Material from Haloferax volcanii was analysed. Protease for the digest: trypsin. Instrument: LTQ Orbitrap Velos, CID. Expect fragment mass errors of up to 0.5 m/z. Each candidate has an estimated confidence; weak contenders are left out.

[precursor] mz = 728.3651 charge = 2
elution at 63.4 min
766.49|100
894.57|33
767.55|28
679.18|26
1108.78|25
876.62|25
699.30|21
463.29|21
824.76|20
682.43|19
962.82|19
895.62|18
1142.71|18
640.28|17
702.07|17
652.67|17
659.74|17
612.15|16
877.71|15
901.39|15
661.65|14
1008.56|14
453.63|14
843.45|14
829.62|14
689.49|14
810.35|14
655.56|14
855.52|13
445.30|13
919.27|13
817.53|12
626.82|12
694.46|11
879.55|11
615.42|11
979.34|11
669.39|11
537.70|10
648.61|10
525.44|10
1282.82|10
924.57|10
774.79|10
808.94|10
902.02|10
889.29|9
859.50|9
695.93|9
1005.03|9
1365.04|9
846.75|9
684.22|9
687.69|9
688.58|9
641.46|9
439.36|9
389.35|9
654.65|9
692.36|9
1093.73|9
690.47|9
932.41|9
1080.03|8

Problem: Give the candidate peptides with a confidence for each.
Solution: SFLDVQPHEVER
Estimated confidence: firm

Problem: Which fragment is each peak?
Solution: 669.39 -> y5, 766.49 -> y6, 894.57 -> y7, 1108.78 -> y9, 463.29 -> b4, 924.57 -> b8, 445.30 -> b4-H2O, 767.55 -> y6 isotope, 895.62 -> y7 isotope